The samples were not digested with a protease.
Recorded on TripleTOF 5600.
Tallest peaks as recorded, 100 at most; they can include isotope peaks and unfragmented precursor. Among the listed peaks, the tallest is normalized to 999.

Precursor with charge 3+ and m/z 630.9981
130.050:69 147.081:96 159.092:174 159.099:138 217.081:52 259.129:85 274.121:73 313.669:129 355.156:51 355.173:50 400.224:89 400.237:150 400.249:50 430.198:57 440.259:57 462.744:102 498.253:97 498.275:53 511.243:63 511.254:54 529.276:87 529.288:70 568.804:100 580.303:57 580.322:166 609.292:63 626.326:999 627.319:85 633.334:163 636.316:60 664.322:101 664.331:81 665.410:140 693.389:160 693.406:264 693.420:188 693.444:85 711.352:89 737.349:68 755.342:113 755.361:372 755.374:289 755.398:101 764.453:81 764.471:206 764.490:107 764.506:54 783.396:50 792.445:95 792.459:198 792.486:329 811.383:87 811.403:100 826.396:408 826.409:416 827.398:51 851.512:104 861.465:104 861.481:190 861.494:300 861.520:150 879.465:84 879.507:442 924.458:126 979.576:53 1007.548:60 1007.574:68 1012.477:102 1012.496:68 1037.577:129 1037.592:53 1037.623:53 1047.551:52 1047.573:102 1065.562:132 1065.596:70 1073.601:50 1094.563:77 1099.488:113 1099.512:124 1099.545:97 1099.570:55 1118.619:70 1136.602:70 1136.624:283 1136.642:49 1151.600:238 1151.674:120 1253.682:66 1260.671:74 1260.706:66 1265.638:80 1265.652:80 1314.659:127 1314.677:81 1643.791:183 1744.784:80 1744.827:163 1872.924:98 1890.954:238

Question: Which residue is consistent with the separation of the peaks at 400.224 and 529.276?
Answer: Here the gap is 129.052, a match for glutamate (E) with its residue mass of 129.043.

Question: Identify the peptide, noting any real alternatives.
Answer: RPPATGLVSWAEPEQRP [very high]

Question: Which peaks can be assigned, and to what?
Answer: 626.326: y5, 879.507: b9, 826.409: y7, 792.486: b8, 861.494: b9-H2O, 755.374: y6, 1136.624: b11, 693.406: b7, 159.092: immonium W, 580.322: b6, 633.334: b12²⁺, 665.410: a7, 313.669: y5²⁺, 1099.512: y9, 851.512: a9, 1012.477: y8, 1047.573: b10-H2O, 568.804: b11²⁺, 400.224: y3, 529.276: y4, 879.465: b16-H2O²⁺, 1265.652: b12, 1065.596: b10, 1118.619: b11-H2O, 737.349: y6-H2O, 609.292: y5-NH3, 440.259: b9²⁺, 511.254: y4-H2O, 1037.592: a10

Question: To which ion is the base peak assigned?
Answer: mz=626.326; ion=y5; description=the last 5 residues (PEQRP), charge 1+

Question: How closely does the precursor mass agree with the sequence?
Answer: Using the theoretical m/z of 630.9989, one obtains an error of -1.2 ppm.

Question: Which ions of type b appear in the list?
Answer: b6, b7, b8, b9, b10, b11 and b12.

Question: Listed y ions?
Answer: y3, y4, y5, y6, y7, y8 and y9.